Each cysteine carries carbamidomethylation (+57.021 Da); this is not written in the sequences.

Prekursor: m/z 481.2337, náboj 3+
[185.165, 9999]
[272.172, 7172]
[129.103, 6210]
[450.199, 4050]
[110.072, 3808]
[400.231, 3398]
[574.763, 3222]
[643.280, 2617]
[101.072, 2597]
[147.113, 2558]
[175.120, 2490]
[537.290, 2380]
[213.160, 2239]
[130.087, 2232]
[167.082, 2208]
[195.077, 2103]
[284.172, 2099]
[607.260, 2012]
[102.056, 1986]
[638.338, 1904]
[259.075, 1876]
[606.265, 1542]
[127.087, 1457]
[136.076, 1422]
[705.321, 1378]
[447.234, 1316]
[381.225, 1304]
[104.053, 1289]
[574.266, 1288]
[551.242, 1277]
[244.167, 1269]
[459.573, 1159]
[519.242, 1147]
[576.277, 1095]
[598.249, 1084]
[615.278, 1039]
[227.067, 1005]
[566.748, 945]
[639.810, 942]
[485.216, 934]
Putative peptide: VLQDNSM[Oxidation]THQPR
Assignment confidence: 99%
Modified residues: oxidation on M7 | Molecular formula: C58H96N20O21S | Precursor mass error: +0.9 ppm | Matched intensity: 47% | Bonds covered: 7 of 11 | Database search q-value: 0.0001 | Source protein: Oxysterol-binding protein (OSBPL3, A0A671XYX7) | Species: Sparus aurata | Precursor neutral mass: 1440.679 Da
What each peak is: 175.120 is y1, 272.172 is y2, 400.231 is y3, 537.290 is y4, 638.338 is y5, 551.242 is y9++, 615.278 is y10++, 213.160 is b2, 485.216 is y8-NH3++, 519.242 is y9-CH4SO++, 606.265 is y10-H2O++, 185.165 is a2, 101.072 is immonium Q, 104.053 is immonium M, 110.072 is immonium H

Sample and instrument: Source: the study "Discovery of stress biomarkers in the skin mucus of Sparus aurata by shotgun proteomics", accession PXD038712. The material is from Sparus aurata. Sample details: material: skin mucus; treatment: hypoxia. Peptides were produced with trypsin as the protease. MS used: Q Exactive.